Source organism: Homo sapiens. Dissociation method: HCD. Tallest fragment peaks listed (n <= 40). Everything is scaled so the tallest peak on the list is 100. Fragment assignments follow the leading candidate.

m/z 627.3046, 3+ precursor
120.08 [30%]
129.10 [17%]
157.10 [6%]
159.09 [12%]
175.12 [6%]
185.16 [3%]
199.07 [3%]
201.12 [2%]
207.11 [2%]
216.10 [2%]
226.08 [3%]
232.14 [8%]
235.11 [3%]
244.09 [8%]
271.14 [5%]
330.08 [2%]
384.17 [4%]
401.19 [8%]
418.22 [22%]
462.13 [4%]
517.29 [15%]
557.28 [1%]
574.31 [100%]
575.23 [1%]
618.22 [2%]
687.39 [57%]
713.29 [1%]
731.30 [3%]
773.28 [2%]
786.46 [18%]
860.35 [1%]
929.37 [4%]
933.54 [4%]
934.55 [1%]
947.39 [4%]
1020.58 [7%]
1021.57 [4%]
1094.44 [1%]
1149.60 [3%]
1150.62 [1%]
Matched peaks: 175.12 [y1]; 232.14 [y2]; 418.22 [y3]; 517.29 [y4]; 574.31 [y5]; 687.39 [y6]; 786.46 [y7]; 933.54 [y8]; 1149.60 [y10]; 618.22 [b5]; 731.30 [b6]; 860.35 [b7]; 947.39 [b8]; 1094.44 [b9]; 401.19 [y3-17]; 557.28 [y5-17]; 713.29 [b6-18]; 929.37 [b8-18]; 129.10 [internal GV-28]; 157.10 [internal GV]; 207.11 [internal SF-28]; 216.10 [internal NE-28]; 226.08 [internal NE-18]; 235.11 [internal SF]; 244.09 [internal NE]; 120.08 [imm. F]; 159.09 [imm. W]
Sequence: VNEC(cam)DIESFVLGVWGR (99%)
Molecular formula: C83H126N22O26S
Calculated monoisotopic mass: 1878.8934 Da
Bond coverage: 11 of 15
Residues whose order the peaks leave open: V1-D5